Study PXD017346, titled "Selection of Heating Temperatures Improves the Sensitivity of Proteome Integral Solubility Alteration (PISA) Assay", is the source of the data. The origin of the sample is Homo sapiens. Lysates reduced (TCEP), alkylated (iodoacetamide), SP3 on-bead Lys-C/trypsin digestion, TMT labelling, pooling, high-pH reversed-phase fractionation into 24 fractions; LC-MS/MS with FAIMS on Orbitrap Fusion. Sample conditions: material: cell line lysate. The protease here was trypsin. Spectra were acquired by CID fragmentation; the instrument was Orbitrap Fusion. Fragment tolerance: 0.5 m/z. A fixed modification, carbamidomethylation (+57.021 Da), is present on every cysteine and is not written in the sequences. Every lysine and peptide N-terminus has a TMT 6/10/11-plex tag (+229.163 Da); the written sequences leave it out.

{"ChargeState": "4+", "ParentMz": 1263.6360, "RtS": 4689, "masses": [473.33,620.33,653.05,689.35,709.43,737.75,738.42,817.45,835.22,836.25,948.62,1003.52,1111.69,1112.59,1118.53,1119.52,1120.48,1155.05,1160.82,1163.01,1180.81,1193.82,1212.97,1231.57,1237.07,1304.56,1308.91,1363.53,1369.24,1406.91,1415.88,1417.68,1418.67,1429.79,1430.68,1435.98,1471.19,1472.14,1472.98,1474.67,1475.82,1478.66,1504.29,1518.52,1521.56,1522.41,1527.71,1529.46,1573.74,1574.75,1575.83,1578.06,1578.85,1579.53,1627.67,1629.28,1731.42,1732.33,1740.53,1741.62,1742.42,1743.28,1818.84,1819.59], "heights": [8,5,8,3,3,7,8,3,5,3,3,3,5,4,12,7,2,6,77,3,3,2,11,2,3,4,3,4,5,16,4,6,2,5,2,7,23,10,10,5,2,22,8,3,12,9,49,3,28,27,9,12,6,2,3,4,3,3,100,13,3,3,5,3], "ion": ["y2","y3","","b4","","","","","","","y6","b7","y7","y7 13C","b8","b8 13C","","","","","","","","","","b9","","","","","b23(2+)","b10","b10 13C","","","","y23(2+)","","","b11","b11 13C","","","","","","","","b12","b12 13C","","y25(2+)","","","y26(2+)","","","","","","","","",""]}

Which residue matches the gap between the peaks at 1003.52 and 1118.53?
That is a gap of 115.01, so it matches aspartate (D) (residue mass 115.03).

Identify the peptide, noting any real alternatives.
EAMQQADDWLGVPQVITPEEIIHPDVDEHSVMTYLSQFPK - 0.99

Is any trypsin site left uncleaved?
None.

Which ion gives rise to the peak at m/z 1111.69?
Peak m/z 1111.69 -> y7: the last 7 residues (YLSQFPK), charge 1+.

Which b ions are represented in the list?
b4, b7, b8, b9, b10, b11, b12 and b23.